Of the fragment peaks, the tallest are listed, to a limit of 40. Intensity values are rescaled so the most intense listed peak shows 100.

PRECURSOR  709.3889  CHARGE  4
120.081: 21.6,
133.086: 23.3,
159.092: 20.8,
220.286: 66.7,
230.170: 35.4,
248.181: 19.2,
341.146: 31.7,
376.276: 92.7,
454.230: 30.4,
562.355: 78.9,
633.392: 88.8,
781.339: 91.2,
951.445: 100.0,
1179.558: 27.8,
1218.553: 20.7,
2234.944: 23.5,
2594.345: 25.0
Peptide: (tmt)-FC(cam)EDIGVEPENIIMLVLAWK(tmt)
ID confidence: 0.90
Alternatives: none found
Modifications: a TMT 6/10/11-plex tag on the N-terminus, carbamidomethylation on C2 and a TMT 6/10/11-plex tag on K20 | Precursor error: +3.6 ppm | Share of listed intensity explained: 78% | Backbone bonds with an ion: 6 of 19 | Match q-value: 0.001 | Protein: DCN1-like protein 5 (DCUN1D5, Q9BTE7) | Position in protein: 73-92 | Species: Homo sapiens | Residues the ladder does not order: F1-D4, I5-G6, V7-E8, P9-L17
Peak labels:
376.276 y1
562.355 y2
633.392 y3
781.339 b4
951.445 b6
1179.558 b8
341.146 internal-PEN
454.230 internal-PENI
120.081 imm(F)
159.092 imm(W)
230.170 whole tag

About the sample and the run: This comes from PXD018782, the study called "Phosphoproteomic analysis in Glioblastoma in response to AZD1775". The sample was obtained from Homo sapiens. Urea lysis, DTT/iodoacetamide, trypsin digestion, C18 desalting, TMT6/TMT10 (or TMT5) labelling; phosphotyrosine immunoprecipitation plus Fe-NTA spin column enrichment (supernatant kept); nanoLC on Agilent 1200 with Q Exactive/HF data-dependent acquisition. Cleavage enzyme: trypsin. Fragmentation method: HCD.